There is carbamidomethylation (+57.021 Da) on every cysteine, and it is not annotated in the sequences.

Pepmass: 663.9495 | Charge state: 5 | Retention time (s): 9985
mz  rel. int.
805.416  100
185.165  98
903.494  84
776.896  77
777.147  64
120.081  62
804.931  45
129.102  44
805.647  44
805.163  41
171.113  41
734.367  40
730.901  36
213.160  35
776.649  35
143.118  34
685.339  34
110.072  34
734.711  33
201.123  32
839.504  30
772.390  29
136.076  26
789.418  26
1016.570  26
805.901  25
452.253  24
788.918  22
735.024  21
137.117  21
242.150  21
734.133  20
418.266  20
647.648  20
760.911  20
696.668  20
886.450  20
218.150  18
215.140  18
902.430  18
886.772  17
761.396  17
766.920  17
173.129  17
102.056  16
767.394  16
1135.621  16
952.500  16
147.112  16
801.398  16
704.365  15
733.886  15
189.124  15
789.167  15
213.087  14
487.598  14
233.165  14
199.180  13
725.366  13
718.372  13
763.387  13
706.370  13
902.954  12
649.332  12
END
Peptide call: VLGNPKSDEMNVKVLDFEHFLPM[Oxidation]LQTVAK 90%
Mods: oxidation on M23; Chemical formula: C149H239N37O44S2; Monoisotopic mass: 3314.7043 Da; Mass error: +2.1 ppm; Explained intensity: 37%; Source protein: Myosin light polypeptide 6 (MYL6, P60660); Protein positions: 51-79; Organism: Homo sapiens
Fragment ions:
mz,ion
147.11,y1 +K
218.15,y2 +A
418.27,y4 +TV
903.49,y8
452.25,y8++
1016.57,y9 +L
788.92,y13++
902.95,y15++ +LD
952.50,y16++ +V
213.16,b2 +VL
718.37,b19+++
767.39,b20+++ +F
886.45,b23+++ +LPM[Oxidation]
129.10,y1-H2O
201.12,y2-NH3
789.42,y7-NH3
839.50,y8-CH4SO
706.37,y12-H2O++
185.17,a2
102.06,E immonium
110.07,H immonium
120.08,F immonium

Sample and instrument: In terms of species, the sample is from Homo sapiens. Experimental condition: material: prostate tissue, FFPE radical prostatectomy; extract: whole cell protein extract, FASP digest; method: super-SILAC spike-in, SAX fractionation, Q Exactive. The sample was digested using trypsin. Precursors were fragmented using HCD.